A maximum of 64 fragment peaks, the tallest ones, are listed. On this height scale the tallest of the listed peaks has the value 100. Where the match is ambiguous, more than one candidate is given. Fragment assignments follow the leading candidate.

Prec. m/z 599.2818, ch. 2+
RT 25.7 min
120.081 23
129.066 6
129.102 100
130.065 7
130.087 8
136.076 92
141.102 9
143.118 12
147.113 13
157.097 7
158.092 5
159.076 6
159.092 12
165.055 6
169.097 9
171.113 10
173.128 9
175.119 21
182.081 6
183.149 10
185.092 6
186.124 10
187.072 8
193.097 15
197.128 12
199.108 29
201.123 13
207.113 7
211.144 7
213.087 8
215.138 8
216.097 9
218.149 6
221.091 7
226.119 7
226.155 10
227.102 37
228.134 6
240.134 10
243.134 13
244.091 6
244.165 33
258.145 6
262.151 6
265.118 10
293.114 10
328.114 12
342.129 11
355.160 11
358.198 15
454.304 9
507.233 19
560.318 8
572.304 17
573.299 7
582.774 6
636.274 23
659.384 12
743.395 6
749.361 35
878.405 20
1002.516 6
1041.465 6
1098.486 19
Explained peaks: 175.119 is y1, 262.151 is y2, 507.233 is y4, 636.274 is y5, 749.361 is y6, 878.405 is y7, 1041.465 is y8, 1098.486 is y9, 157.097 is b2, 158.092 is y1-NH3, 129.102 is a2, 136.076 is immonium Y
Assignment: VGYELENMSR (firm)
Modified residues: none
Molecular formula: C50H80N14O18S
Calculated monoisotopic mass: 1196.5496 Da
Precursor mass error: -0.4 ppm
Cleavages seen: 8 of 9
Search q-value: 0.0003
Precursor neutral mass: 1196.549 Da

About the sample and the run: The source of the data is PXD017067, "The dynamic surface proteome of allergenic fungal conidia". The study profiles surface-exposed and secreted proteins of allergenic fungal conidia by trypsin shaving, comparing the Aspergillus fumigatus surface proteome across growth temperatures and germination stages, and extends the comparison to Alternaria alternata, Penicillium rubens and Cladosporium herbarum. Sample conditions: organism: Alternaria alternata; material: resting conidia. Enzymatic digestion was performed using trypsin. Instrument: Q Exactive.